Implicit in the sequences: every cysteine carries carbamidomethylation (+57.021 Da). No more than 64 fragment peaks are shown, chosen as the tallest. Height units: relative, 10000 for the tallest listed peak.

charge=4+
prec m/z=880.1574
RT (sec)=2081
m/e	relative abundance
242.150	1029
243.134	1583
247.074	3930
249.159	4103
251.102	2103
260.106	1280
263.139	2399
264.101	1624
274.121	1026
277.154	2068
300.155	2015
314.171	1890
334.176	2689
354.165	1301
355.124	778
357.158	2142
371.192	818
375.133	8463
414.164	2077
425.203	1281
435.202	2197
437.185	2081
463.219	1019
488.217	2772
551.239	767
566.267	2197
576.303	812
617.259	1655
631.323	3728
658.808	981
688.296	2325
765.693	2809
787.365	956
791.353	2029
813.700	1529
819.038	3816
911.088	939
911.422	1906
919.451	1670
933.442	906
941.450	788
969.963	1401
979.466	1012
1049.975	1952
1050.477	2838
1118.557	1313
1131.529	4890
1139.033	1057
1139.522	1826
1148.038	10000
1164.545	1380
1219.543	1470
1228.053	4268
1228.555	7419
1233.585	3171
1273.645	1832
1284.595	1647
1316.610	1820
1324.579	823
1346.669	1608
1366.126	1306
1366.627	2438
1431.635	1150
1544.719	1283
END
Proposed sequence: DMQLEAVYICPVCGHTVLDNAPDKCPVCGAK
P(correct): 99%
Modified residues: only the fixed ones
Theoretical neutral mass: 3516.5968 Da
Matched intensity: 83%
Bonds covered: 20 of 30
Neutral mass: 3516.600 Da
Residues the ladder does not order: D1-M2, P11-V12, H15-V17, N20-A21, P22-D23, P26-V27, C28-K31
Annotated peaks: 242.150: internal-QL | 243.134: internal-LE | 247.074: b2 | 249.159: internal-YI-CO | 260.106: internal-MQ | 263.139: internal-VY | 274.121: internal-IC | 277.154: internal-YI | 300.155: internal-EAV | 314.171: internal-LEA | 334.176: internal-AVY | 357.158: internal-CPV | 371.192: internal-QLE | 375.133: b3 | 435.202: y4 | 437.185: internal-YIC | 463.219: internal-EAVY | 488.217: b4 | 551.239: internal-PVCGH | 566.267: y10++ | 617.259: b5 | 631.323: y6 | 658.808: y12++ | 688.296: b6 | 765.693: y21+++ | 787.365: b7 | 791.353: y7 | 819.038: y22+++ | 911.088: y24+++ | 911.422: y24+++ M+1 | 919.451: y8 | 941.450: y17++ | 969.963: y18++ | 1049.975: y19++ | 1050.477: y19++ M+1 | 1131.529: y10 | 1139.033: y21-H2O++ | 1139.522: y21-NH3++ | 1148.038: y21++ | 1219.543: y22-NH3++ | 1228.053: y22++ | 1228.555: y22++ M+1 | 1284.595: y23++ | 1316.610: y12 | 1366.126: y24++ | 1366.627: y24++ M+1 | 1431.635: y13 | 1544.719: y14

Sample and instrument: The sample: organism: SEM1b microbial consortium (Ruminiclostridium thermocellum, Coprothermobacter proteolyticus, Methanothermobacter thermautotrophicus and others); material: cells from culture; medium: spruce cellulose medium; time: 13 h. Peptides were produced with trypsin as the protease. Mass spectrometer Q Exactive, fragmentation HCD.